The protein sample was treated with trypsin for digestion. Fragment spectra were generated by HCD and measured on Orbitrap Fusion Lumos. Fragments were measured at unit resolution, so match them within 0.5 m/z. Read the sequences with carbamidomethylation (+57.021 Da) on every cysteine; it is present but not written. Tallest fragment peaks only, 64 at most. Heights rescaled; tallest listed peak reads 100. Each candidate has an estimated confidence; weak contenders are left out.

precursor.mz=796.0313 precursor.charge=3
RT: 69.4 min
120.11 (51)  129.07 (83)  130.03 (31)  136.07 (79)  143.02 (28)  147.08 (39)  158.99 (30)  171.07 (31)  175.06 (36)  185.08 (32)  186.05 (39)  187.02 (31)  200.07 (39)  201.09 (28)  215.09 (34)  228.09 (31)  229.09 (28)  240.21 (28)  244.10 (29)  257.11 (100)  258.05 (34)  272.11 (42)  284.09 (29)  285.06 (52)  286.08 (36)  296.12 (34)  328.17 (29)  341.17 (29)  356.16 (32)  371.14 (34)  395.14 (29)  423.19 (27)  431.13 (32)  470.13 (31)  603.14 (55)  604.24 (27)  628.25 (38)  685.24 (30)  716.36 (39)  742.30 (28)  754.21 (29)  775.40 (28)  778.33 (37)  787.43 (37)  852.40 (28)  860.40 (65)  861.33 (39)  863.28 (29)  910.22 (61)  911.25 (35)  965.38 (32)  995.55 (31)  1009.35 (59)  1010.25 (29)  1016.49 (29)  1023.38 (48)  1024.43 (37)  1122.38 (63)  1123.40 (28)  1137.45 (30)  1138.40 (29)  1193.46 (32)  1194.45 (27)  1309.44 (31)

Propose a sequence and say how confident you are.
  AGQVACYVDLGNDYGSIGDFHK - 99%

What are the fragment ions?
imm(F) = 120.11, b2 = 129.07, imm(Y) = 136.07, y2 2+ = 143.02, y1 = 147.08, b3 = 257.11, y2 = 284.09, a4 = 328.17, b4 = 356.16, y3 = 431.13, y5 = 603.14, y5 13C = 604.24, y6 = 716.36, y8 = 860.40, y8 13C = 861.33, y9 = 1023.38, y9 13C = 1024.43, y12 = 1309.44

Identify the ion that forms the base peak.
The peak at m/z 257.11 comes from b3, that is, the first 3 residues (AGQ), charge 1+.